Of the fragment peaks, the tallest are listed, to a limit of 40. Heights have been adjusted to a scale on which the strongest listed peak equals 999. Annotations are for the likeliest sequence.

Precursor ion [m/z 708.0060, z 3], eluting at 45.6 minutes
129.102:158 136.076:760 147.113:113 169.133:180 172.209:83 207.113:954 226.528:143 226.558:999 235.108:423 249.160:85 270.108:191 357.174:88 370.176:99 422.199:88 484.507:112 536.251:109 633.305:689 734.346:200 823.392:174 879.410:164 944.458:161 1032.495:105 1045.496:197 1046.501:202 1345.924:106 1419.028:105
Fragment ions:
y(1) +K 147.113
y(5) 536.251
y(6) +P 633.305
y(7) +T 734.346
y(15) 2+ 823.392
y(17) 2+ +LE 944.458
b(2) +AY 235.108
b(16) 2+ 879.410
y(1)-H2O 129.102
a(2) 207.113
internal-TPGN 370.176
immonium Y 136.076
Proposed peptides:
1. AYLENSQHFGQITPGNSMK: high
Modifications: none
Monoisotopic mass: 2120.9949 Da
Precursor mass error: +0.6 ppm
Bond coverage: 7 of 18
Protein: Beta-xylanase (FOMPIDRAFT_114031, S8EHI0)
Peptide ends: one end was not made by the enzyme
Stretches of unproven order: A1-Y2, L3-E4, N5-I12, G15-N16, S17-M18

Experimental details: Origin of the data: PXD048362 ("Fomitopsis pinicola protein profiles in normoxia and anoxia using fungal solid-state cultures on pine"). Sampled organism(s): Fomitopsis pinicola. Digestion was done with trypsin. The experiment used Orbitrap Exploris 480 as its mass spectrometer.